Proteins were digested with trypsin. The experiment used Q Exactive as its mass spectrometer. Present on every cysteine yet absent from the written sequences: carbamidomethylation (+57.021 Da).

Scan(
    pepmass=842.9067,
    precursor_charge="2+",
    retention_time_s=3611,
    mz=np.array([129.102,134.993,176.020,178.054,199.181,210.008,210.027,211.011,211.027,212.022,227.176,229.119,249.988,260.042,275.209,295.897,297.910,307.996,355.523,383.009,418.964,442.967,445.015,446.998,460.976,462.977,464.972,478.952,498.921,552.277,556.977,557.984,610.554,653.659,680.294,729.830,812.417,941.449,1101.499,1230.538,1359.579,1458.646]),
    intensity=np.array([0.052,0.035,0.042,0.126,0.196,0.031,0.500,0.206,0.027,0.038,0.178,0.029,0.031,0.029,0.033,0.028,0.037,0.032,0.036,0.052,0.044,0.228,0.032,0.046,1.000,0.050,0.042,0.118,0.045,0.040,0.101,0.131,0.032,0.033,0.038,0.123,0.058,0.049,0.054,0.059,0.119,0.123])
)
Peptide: LIVEECETGYDTKK, probability 0.99
Molecular formula: C72H117N17O27S; Calculated monoisotopic mass: 1683.8026 Da; Intensity explained: 24%; Bonds covered: 6 of 13; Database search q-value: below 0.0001; Residues whose order the peaks leave open: C6-E7, T8-T12
Matched peaks: {"y2": 275.209, "y7": 812.417, "y9": 1101.499, "y10": 1230.538, "y11": 1359.579, "y11 2+": 680.294, "y12": 1458.646, "y12 2+": 729.830, "b2": 227.176, "y1-H2O": 129.102, "a2": 199.181}